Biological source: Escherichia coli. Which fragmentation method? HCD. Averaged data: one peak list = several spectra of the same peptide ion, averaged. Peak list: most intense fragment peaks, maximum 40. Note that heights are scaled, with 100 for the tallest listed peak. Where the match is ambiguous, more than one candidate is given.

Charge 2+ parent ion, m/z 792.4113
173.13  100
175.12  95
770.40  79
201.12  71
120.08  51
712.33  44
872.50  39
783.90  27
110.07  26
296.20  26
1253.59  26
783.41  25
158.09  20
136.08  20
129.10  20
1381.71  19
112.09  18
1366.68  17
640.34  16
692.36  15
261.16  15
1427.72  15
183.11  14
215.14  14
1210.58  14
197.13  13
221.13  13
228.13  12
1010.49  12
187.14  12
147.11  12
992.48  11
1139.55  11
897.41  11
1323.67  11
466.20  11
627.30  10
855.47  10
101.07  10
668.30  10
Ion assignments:
175.12: y_1
872.50: y_9
692.36: y_13++
201.12: b_2
712.33: b_6
897.41: b_8
1010.49: b_9
158.09: y_1-NH3
855.47: y_9-NH3
1139.55: y_11-NH3
1253.59: y_12-NH3
627.30: y_12-NH3++
1366.68: y_13-NH3
183.11: b_2-H2O
296.20: b_3-H2O
992.48: b_9-H2O
173.13: a_2
783.41: precursor-H2O++
783.90: precursor-NH3++
228.13: int IN
112.09: R-NH3 immonium
120.08: F immonium
ID: TVINFDNAIIAAGSR with a sodium ion in place of a proton (+21.982 Da) (unlocalised)
Posterior probability: 0.90
Also possible: -
Source protein: Dihydrolipoyl dehydrogenase (lpdA, P0A9P0)